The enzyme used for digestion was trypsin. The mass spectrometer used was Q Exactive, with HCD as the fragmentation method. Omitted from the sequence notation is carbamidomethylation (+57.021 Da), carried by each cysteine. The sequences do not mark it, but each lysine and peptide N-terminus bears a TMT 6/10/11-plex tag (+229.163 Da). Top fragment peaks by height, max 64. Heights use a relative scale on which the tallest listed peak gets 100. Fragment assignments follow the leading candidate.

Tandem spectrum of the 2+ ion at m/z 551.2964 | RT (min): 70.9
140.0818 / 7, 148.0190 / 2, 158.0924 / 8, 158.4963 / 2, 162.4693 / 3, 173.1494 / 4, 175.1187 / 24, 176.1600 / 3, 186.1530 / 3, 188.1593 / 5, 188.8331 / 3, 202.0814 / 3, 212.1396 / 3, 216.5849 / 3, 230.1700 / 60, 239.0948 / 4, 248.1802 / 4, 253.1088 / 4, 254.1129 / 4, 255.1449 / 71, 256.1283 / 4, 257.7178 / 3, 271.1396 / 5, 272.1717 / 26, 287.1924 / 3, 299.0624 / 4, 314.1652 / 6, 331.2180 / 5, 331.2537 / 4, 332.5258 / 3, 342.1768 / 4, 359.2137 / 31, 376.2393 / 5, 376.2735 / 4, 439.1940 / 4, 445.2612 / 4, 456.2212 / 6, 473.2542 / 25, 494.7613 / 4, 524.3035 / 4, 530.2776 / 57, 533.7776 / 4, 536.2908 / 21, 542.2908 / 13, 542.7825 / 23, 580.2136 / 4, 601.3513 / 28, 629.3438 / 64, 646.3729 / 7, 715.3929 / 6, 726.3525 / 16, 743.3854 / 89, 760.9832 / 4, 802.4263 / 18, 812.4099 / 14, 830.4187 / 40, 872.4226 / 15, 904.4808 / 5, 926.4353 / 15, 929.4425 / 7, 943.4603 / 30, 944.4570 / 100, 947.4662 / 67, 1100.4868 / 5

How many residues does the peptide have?
Residue count: 8.

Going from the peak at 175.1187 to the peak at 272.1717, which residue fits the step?
The peaks are 97.0530 apart, matching proline (P) with residue mass 97.0528.

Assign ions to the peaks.
y(1)-NH3 at 158.09; y(1) at 175.12; int(NS) at 202.08; cleaved tag at 230.17; y(2)-NH3 at 255.14; int(NGV) at 271.14; y(2) at 272.17; a(1) at 331.22; y(3)-NH3 at 342.18; b(1) at 359.21; a(2) at 445.26; b(2) at 473.25; b(3) at 530.28; prec-H2O++ at 542.29; prec-NH3++ at 542.78; a(4) at 601.35; b(4) at 629.34; a(5) at 715.39; b(5)-NH3 at 726.35; b(5) at 743.39; a(6) at 802.43; b(6)-H2O at 812.41; b(6) at 830.42

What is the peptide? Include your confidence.
ENGVNSPR
How sure: 99%

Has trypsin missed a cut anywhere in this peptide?
Zero missed sites.

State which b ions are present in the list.
b1, b2, b3, b4, b5 and b6.

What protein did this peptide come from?
Apoptosis-stimulating of p53 protein 2 (TP53BP2, Q13625), residues 116 to 123.